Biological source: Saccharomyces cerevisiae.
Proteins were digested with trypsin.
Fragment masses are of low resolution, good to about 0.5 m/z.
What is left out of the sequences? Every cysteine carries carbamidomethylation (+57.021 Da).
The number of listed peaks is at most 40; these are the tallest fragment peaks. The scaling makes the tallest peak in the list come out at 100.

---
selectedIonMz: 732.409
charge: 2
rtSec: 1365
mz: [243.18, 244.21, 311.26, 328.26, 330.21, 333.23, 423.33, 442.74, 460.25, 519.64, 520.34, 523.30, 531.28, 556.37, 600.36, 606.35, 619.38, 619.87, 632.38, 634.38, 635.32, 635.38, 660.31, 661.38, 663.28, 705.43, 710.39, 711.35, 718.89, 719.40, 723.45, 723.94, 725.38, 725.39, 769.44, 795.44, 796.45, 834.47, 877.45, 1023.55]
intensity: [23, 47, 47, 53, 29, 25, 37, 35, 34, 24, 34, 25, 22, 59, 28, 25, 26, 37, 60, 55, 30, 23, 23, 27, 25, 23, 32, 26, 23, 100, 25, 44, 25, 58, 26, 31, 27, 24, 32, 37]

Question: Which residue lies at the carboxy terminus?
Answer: That is lysine (K).

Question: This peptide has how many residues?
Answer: Length: 13 residues.

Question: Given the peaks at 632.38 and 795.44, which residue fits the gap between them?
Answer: Gap 163.06: tyrosine (Y), residue mass 163.06.

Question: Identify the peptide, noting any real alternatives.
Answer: LITIDLYGTMVPK
Conf.: confident, 99%

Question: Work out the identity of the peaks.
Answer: y6 (632.38), b5 (556.37), b3 (328.26), y2 (244.21), y9 (1023.55), b4-H2O (423.33), y7 (795.44), y11++ (619.38), precursor-H2O++ (723.45)

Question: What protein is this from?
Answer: Peptidyl-prolyl cis-trans isomerase CYP8 (CPR8, P53728), residues 68 to 80.